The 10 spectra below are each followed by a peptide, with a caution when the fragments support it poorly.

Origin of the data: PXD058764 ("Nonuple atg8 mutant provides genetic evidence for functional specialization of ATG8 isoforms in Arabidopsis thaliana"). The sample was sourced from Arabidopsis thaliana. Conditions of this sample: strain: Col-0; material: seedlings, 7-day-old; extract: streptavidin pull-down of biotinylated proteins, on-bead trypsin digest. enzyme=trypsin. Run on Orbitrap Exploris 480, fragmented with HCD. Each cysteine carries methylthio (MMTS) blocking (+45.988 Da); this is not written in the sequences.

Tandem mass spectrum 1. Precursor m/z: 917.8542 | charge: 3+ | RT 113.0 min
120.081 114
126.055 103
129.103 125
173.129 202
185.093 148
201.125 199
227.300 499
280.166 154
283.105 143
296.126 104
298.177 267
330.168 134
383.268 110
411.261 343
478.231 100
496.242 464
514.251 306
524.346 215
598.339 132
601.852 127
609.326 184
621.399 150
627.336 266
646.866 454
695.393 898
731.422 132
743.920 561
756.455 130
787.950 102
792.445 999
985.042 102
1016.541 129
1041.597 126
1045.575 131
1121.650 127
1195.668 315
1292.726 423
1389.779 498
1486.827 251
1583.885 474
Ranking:
#1 SIETTIPSIILPPPPPGPLSPVTTAQK | 0.90
Observed mass: 2750.541 Da
Labelled peaks:
792.445: y16++
695.393: y14++
743.920: y15++
1389.779: y14
1583.885: y16
646.866: y13++
1292.726: y13
411.261: int IPSI
1195.668: y12
514.251: b5-H2O
298.177: int IPS
627.336: b6-H2O
1486.827: y15
524.346: int PSIIL
173.129: a2
201.125: b2
280.166: int IPS-H2O
621.399: int PSIILP
185.093: int PS
330.168: b3
598.339: y12++
1041.597: y10
129.103: y1-H2O

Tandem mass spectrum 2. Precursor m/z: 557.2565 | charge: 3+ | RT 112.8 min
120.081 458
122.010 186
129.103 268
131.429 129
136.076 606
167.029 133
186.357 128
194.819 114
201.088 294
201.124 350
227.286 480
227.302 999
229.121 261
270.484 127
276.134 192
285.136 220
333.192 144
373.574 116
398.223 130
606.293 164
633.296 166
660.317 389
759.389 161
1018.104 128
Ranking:
#1 HFLFDVCGVSADWK | 0.90
Observed mass: 1668.748 Da
Labelled peaks:
120.081: Imm-F
660.317: b5
129.103: y1-H2O
285.136: b2
606.293: y5
759.389: b6
333.192: y2
398.223: b3

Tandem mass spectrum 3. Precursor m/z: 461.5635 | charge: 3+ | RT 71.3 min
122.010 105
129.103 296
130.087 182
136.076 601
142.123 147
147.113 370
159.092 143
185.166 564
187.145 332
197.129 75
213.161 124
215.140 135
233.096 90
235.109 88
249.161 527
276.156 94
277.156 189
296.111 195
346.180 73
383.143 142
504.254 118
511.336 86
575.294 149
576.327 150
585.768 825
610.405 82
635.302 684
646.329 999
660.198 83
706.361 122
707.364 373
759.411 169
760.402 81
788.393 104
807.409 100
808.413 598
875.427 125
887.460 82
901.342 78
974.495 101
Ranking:
#1 IVLRLQCQSCK | 0.99
Observed mass: 1381.669 Da
Labelled peaks:
585.768: y9++
635.302: y10++
185.166: a2
147.113: y1
129.103: y1-H2O
296.111: y2
130.087: y1-NH3
383.143: y3
213.161: b2
511.336: int LRLQ
660.198: y5
901.342: y7

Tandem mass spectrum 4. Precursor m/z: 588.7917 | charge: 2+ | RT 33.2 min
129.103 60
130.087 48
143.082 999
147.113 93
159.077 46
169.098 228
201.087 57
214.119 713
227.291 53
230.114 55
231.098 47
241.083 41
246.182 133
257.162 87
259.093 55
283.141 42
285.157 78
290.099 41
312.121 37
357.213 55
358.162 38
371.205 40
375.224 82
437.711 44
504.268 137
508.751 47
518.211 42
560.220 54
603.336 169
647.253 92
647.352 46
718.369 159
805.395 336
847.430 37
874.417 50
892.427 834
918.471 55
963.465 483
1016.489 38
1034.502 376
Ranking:
#1 AAAASSDVEEVK | 0.99
Observed mass: 1175.569 Da
Labelled peaks:
143.082: b2
892.427: y8
214.119: b3
963.465: y9
1034.502: y10
805.395: y7
603.336: y5
718.369: y6
504.268: y4
246.182: y2
147.113: y1
257.162: a4
375.224: y3
285.157: b4
129.103: y1-H2O
259.093: int EE
230.114: int AAS
357.213: y3-H2O
874.417: y8-H2O
130.087: y1-NH3
231.098: int EE-CO
508.751: y10-H2O++
159.077: int AS
437.711: y8-H2O++
290.099: int SSD
241.083: int EE-H2O
358.162: int VEE
1016.489: y10-H2O

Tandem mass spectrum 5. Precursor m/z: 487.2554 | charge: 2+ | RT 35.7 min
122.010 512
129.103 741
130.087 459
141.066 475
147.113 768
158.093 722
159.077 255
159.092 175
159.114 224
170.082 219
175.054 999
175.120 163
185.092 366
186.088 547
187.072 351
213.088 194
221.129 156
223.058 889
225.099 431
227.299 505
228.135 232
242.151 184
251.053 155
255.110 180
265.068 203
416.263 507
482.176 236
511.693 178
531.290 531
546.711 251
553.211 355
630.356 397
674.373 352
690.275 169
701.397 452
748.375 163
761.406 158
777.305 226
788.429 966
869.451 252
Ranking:
#1 NASAVDGAIR | 0.99
Organism: Arabidopsis thaliana; Observed mass: 972.496 Da
Labelled peaks:
788.429: y8
158.093: a2
186.088: b2
531.290: y5
416.263: y4
701.397: y7
630.356: y6
242.151: int GAI
255.110: b3-H2O
175.120: y1

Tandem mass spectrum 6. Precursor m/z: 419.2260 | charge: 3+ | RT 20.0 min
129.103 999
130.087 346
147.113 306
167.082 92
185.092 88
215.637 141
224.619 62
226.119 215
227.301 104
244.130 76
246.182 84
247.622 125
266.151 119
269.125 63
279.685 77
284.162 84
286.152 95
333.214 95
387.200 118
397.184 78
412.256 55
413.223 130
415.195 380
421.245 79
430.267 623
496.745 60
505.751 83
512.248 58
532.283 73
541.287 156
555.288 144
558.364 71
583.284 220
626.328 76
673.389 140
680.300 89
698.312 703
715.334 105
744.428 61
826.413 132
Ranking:
#1 EREPADKPSVK | 0.99
Observed mass: 1254.656 Da
Labelled peaks:
129.103: y1-H2O
698.312: b6
430.267: y4
415.195: b3
130.087: y1-NH3
147.113: y1
583.284: b5
555.288: b10++
215.637: y4++
673.389: y6
826.413: b7
413.223: prec-H2O+++
247.622: b4-H2O++
266.151: int PSV-H2O
387.200: a3
333.214: y3
286.152: b2
167.082: int PS-H2O
680.300: b6-H2O
185.092: int PS
284.162: int PSV
246.182: y2
505.751: b9++
421.245: y8++
397.184: b3-H2O
279.685: y5++
244.130: int DK
558.364: y5
269.125: b2-NH3
744.428: y7
496.745: b9-H2O++
512.248: b4
412.256: y4-H2O

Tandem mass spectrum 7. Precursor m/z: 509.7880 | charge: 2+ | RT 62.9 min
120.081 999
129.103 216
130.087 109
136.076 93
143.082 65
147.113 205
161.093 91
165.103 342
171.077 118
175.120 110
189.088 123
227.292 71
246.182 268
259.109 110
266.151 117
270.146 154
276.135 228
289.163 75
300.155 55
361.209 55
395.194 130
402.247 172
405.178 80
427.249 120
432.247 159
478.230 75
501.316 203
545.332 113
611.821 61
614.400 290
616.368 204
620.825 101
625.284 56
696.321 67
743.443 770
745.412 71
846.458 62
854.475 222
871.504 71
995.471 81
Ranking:
#1 FQELVLNR | 0.99
Observed mass: 1017.561 Da
Labelled peaks:
120.081: Imm-F
743.443: y6
614.400: y5
276.135: b2
854.475: y7-NH3
501.316: y4
402.247: y3
427.249: y7-H2O++
259.109: b2-NH3
175.120: y1
405.178: b3
289.163: y2
871.504: y7

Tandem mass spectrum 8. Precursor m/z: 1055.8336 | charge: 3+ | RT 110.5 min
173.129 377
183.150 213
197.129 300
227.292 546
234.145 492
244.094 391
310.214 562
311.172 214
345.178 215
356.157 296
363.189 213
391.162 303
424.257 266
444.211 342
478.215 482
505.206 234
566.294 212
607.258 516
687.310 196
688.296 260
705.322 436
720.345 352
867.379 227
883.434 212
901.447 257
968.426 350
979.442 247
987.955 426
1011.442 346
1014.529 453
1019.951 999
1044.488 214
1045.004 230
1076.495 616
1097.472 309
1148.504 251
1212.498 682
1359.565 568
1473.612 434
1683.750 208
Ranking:
#1 TVNEFNPVIIPSNGPLNFDETM(+15.99)IEDESK | 0.99
Observed mass: 3164.479 Da
Labelled peaks:
1019.951: y18++
1212.498: y10
1076.495: y19++
1359.565: y11
310.214: int PVI
607.258: y5
234.145: y2
478.215: y4
1014.529: b9
705.322: b6
1473.612: y12
987.955: y18-CH4SO++
244.094: int NE
173.129: a2
720.345: y6
968.426: y8
1011.442: y18-NH3++
444.211: b4
1097.472: y9
391.162: int NEF
197.129: int PV
356.157: int PSNG
424.257: int NPVI
688.296: b6-NH3
901.447: b8
1148.504: y10-CH4SO
505.206: int NEFN
867.379: y7
345.178: y3-H2O
1044.488: y19-CH4SO++
311.172: int NPV
363.189: y3
566.294: int PSNGPL
883.434: b8-H2O
1683.750: y14
687.310: b6-H2O

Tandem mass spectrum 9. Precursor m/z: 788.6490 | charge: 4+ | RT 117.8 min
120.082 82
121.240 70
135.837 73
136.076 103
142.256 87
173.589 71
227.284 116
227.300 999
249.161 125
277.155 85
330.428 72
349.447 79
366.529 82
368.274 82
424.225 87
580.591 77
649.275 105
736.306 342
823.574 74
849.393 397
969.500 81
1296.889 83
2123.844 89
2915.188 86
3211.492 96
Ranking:
#1 YLFLTELSQVQTHISDTNVILSMDNNR | 0.60
#2 other | 0.40
Observed mass: 3150.567 Da
Labelled peaks:
849.393: y7
736.306: y6
249.161: a2
649.275: y5
136.076: Imm-Y
424.225: b3
277.155: b2
120.082: Imm-F

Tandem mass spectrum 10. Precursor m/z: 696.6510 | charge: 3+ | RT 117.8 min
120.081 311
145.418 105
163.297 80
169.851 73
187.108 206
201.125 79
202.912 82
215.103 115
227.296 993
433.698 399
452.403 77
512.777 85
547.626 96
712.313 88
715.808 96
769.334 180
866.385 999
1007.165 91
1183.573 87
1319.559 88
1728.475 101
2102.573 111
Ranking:
#1 DVSMEETLGFIPGMENYR | 0.90
Observed mass: 2086.931 Da
Labelled peaks:
866.385: y7
433.698: y7++
120.081: Imm-F
187.108: a2
769.334: y6
215.103: b2
712.313: y5
1183.573: y10